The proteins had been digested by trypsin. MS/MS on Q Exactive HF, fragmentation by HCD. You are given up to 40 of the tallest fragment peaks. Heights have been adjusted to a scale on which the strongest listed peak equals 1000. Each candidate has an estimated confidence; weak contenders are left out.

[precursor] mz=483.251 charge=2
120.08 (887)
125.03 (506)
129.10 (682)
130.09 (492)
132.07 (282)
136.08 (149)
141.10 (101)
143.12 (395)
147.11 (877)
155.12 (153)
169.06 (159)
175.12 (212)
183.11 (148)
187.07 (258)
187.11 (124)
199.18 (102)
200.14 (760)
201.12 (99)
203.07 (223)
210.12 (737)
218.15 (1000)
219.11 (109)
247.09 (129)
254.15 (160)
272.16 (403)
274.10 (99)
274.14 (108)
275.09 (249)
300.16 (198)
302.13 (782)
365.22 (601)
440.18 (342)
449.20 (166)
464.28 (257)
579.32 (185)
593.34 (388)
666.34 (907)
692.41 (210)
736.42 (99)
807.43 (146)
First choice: (+27.99)-TGISDVFAK (85%); or anything else (15%)
Mods: formylation on the N-terminus
Theoretical neutral mass: 964.4866 Da
Cleavages seen: 7 of 8
Measured neutral mass: 964.487 Da
Stretches of unproven order: T1-G2
Peak labels:
120.08 (887) [F immonium]
125.03 (506) [none]
129.10 (682) [y1-18]
130.09 (492) [y1-17]
132.07 (282) [none]
136.08 (149) [none]
141.10 (101) [none]
143.12 (395) [none]
147.11 (877) [y1]
155.12 (153) [none]
169.06 (159) [b2-18]
175.12 (212) [none]
183.11 (148) [none]
187.07 (258) [b2]
187.11 (124) [none]
199.18 (102) [none]
200.14 (760) [y2-18]
201.12 (99) [y2-17]
203.07 (223) [int(SD)]
210.12 (737) [none]
218.15 (1000) [y2]
219.11 (109) [int(FA)]
247.09 (129) [none]
254.15 (160) [none]
272.16 (403) [a3]
274.10 (99) [none]
274.14 (108) [none]
275.09 (249) [none]
300.16 (198) [b3]
302.13 (782) [int(SDV)]
365.22 (601) [y3]
440.18 (342) [none]
449.20 (166) [int(SDVF)]
464.28 (257) [y4]
579.32 (185) [y5]
593.34 (388) [none]
666.34 (907) [y6]
692.41 (210) [none]
736.42 (99) [none]
807.43 (146) [none]